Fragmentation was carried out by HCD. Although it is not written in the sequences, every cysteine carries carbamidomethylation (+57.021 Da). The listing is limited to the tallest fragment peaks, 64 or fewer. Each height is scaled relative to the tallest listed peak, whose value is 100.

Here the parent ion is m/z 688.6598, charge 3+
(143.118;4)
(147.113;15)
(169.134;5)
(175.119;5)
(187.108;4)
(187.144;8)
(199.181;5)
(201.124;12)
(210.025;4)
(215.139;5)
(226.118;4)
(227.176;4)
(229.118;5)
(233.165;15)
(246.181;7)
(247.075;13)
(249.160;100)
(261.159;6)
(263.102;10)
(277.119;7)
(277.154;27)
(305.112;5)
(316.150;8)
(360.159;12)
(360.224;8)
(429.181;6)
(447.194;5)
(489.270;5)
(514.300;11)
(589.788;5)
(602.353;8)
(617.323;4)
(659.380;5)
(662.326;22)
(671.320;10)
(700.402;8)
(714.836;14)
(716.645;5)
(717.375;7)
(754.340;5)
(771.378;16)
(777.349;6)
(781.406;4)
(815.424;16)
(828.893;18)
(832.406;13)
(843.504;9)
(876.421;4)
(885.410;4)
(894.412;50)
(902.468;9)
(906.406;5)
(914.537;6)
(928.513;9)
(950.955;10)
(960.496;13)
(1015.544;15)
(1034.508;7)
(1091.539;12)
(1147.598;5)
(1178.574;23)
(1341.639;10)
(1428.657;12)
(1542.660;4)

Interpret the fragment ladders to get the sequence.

Precursor neutral mass is 2062.958 Da (m/z 688.6598, charge state 3+).

y series from the C-terminal end, starting value H2O + H+ (19.018):
y1 147.113: +128.095 = K
y2 246.181: +99.068 = V
y3 360.224: +114.043 = N
y4 489.270: +129.046 = E
y5 602.353: +113.083 = L/I
y6 717.375: +115.022 = D
y7 832.406: +115.031 = D
y8 960.496: +128.090 = K
y9 1091.539: +131.043 = M
y10 1178.574: +87.035 = S
y11 1341.639: +163.065 = Y
y12 1428.657: +87.018 = S
The gap from the last y ion to the whole peptide (MH+) is 635.31, which corresponds to a stretch of undetermined residues

What the steps support is [635.31 Da]SYSMKDDLENVK; they leave the rest open. I and L are not distinguished.

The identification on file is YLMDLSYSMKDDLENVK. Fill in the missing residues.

The gap of 635.31 is YLMDL, calculated 635.299.
The peptide's calculated mass is 2062.959 Da.

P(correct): 99%
Peak annotations:
y_1	147.113
LS internal	201.124
DL internal	229.118
y_2	246.181
MD internal	247.075
a_2	249.160
b_2	277.154
DLS internal	316.150
LMD internal	360.159
y_3	360.224
MDLS internal	447.194
y_4	489.270
y_10^2+	589.788
y_5	602.353
y_11^2+	671.320
y_12^2+	714.836
y_6	717.375
y_13^2+	771.378
y_14^2+	828.893
y_7	832.406
y_15-H2O^2+	885.410
y_15^2+	894.412
y_16^2+	950.955
y_8	960.496
y_9	1091.539
y_10	1178.574
y_11	1341.639
y_12	1428.657